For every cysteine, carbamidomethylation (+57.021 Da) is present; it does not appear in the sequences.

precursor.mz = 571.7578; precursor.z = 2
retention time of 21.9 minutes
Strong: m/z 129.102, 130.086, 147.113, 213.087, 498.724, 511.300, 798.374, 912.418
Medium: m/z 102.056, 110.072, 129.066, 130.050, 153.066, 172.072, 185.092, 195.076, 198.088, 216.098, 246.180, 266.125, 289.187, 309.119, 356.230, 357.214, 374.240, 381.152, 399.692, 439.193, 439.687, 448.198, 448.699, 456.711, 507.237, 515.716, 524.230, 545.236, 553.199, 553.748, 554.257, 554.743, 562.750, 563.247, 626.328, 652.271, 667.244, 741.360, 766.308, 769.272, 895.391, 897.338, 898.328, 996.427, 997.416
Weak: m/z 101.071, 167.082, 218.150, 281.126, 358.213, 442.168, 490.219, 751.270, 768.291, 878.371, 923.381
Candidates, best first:
1. [Acetyl]-STNGDDHQVK	almost certain
Modifications: acetylation on the N-terminus | Chemical formula: C45H71N15O20 | Intensity explained: 68% | Cleavages seen: 9 of 9 | Protein's organism: Homo sapiens
Peak labels:
798.37 → y(7)
147.11 → y(1)
213.09 → b(2)-18
129.10 → y(1)-18
912.42 → y(8)
511.30 → y(4)
130.09 → y(1)-17
498.72 → y(9)-17^2+
507.24 → y(9)^2+
456.71 → y(8)^2+
626.33 → y(5)
895.39 → y(8)-17
216.10 → internal TN
246.18 → y(2)
110.07 → Imm-H
563.25 → precursor-17^2+
399.69 → y(7)^2+
741.36 → y(6)
130.05 → b(1)
374.24 → y(3)
356.23 → y(3)-18
897.34 → b(8)
102.06 → a(1)
357.21 → y(3)-17
198.09 → internal TN-18
266.13 → internal HQ
448.20 → y(8)-17^2+
381.15 → internal DHQ
172.07 → internal NG
769.27 → b(7)
562.75 → precursor-18^2+
751.27 → b(7)-18
101.07 → Imm-Q

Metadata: Taxon: Homo sapiens. Recorded for this sample: material: cell line; strain: A2780CP70. The protease here was trypsin. How were the ions fragmented? By HCD.